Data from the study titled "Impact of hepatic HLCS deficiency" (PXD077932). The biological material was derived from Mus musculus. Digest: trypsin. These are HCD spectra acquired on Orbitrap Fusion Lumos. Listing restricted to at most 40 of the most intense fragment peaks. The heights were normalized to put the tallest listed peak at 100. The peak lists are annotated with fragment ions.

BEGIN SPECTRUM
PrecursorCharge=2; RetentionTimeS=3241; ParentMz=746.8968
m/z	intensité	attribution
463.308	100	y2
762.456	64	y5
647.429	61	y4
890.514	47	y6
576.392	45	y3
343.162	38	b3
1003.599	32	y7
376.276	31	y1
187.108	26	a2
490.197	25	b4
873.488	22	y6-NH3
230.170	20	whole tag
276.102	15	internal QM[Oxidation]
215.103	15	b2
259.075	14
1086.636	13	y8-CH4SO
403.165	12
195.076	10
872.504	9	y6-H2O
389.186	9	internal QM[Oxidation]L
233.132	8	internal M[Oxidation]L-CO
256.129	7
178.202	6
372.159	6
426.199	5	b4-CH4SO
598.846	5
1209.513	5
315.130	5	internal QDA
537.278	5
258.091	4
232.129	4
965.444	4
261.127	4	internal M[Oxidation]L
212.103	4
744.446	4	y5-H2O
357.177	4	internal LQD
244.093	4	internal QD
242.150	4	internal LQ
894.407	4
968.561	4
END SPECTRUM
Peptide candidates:
* DVQM[Oxidation]LQDAISK[TMT6plex] - 0.99
Molecular formula: C60[13C]4H110N15[15N]O22S
Error: -1.0 ppm
Matched intensity: 87%
Bonds covered: 9 of 10
Taxon: Mus musculus
Measured neutral mass: 1491.779 Da